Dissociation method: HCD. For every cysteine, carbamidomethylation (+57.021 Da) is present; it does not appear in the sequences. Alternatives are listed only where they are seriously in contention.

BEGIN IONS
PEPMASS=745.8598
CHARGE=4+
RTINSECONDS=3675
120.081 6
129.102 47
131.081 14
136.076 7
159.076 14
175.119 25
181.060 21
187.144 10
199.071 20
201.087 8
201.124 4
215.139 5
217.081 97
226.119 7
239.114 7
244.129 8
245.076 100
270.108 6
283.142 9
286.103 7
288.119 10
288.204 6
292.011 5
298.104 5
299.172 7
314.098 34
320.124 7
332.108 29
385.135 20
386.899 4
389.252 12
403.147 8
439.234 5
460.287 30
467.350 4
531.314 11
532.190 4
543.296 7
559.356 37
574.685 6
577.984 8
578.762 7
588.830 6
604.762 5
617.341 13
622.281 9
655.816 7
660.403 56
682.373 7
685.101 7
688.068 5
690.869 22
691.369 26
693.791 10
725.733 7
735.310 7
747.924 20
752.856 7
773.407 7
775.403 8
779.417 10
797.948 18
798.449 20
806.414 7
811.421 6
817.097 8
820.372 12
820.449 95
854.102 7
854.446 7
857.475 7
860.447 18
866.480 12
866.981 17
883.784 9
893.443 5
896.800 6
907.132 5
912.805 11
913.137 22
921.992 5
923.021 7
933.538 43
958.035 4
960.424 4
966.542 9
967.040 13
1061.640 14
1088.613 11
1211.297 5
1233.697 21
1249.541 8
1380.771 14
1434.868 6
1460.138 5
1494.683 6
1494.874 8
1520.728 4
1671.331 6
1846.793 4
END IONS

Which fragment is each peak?
245.076 b2
217.081 a2
820.449 y7
660.403 y6
933.538 y8
559.356 y5
314.098 b3-18
460.287 y4
332.108 b3
691.369 y12^2 isotope
175.119 y1
690.869 y12^2
913.137 y24^3 isotope
385.135 b4-18
798.449 y14^2 isotope
797.948 y14^2
866.981 y15^2 isotope
131.081 internal SA-28
159.076 internal SA
1061.640 y9
617.341 y11^2
967.040 y17^2 isotope
389.252 y3
866.480 y15^2
531.314 y9^2
912.805 y24^3
693.791 b12^2
288.119 internal ESA
187.144 internal TL-28
883.784 y23^3
966.542 y17^2
403.147 b4
201.087 internal AE
577.984 y15^3
817.097 y21^3
244.129 internal DK
725.733 y19^3
239.114 internal HT
735.310 b13-18^2
857.475 y15-18^2
682.373 y12-17^2
320.124 internal FGD
923.021 y16^2
288.204 y2
270.108 internal ESA-18
588.830 y10^2
120.081 immonium F
439.234 internal SLHT
215.139 internal TL
532.190 b5
201.124 internal SL
958.035 y17-17^2
960.424 b17^2

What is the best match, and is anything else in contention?
DESAENCDKSLHTLFGDKLCTVATLR (very high, 99%)

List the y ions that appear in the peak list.
y1, y2, y3, y4, y5, y6, y7, y8, y9, y10, y11, y12, y14, y15, y16, y17, y19, y21, y23 and y24.